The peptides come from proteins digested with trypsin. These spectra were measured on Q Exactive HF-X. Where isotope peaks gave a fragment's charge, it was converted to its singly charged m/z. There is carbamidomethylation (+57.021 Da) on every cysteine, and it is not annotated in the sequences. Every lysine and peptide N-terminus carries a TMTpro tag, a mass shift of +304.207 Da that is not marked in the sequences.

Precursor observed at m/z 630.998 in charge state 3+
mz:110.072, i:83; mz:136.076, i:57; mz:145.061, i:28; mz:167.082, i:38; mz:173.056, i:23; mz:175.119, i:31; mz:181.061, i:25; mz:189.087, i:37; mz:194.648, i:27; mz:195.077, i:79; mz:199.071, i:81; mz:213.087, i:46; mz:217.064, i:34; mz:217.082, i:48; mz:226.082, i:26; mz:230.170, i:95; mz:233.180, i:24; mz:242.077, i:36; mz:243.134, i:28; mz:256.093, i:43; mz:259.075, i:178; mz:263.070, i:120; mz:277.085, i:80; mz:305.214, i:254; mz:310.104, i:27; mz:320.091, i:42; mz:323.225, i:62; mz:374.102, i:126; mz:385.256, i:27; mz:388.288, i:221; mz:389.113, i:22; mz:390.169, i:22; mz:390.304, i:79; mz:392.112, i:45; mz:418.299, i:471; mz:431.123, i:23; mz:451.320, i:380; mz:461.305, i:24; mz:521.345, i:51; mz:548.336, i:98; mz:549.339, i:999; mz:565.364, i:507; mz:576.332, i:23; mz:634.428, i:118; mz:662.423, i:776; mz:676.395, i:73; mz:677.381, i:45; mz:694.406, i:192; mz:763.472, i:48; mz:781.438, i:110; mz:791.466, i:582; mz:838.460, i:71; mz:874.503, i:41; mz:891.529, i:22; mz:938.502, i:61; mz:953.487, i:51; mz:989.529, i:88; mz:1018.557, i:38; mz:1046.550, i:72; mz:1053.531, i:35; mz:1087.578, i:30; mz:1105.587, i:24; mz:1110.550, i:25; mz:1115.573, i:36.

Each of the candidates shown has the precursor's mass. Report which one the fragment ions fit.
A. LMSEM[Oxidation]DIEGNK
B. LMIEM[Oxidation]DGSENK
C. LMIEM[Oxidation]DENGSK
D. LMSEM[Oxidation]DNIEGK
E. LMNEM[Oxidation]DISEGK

The peptide is LMIEM[Oxidation]DGSENK (B). The counts of b and y ions that match are 4 for A, 13 for B, 9 for C, 3 for D and 3 for E.

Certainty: 0.99
Peaks accounted for:
| m/z | ion |
|---|---|
| 145.061 | int GS |
| 173.056 | int DG |
| 189.087 | int SE-CO |
| 199.071 | int SE-H2O |
| 217.082 | int SE |
| 243.134 | int IE |
| 259.075 | int EM[Oxidation]-H2O |
| 263.070 | int M[Oxidation]D |
| 277.085 | int EM[Oxidation] |
| 305.214 | tag ion |
| 320.091 | int M[Oxidation]DG |
| 374.102 | int EM[Oxidation]D-H2O |
| 390.169 | int IEM[Oxidation] |
| 390.304 | a1 |
| 392.112 | int EM[Oxidation]D |
| 418.299 | b1 |
| 451.320 | y1 |
| 521.345 | a2 |
| 548.336 | y2-NH3 |
| 549.339 | b2 |
| 565.364 | y2 |
| 634.428 | a3 |
| 662.423 | b3 |
| 676.395 | y3-H2O |
| 677.381 | y3-NH3 |
| 694.406 | y3 |
| 763.472 | a4 |
| 781.438 | y4 |
| 791.466 | b4 |
| 838.460 | y5 |
| 874.503 | b5-CH4SO |
| 938.502 | b5 |
| 953.487 | y6 |
| 989.529 | b6-CH4SO |
| 1046.550 | b7-CH4SO |
| 1053.531 | b6 |
| 1110.550 | b7 |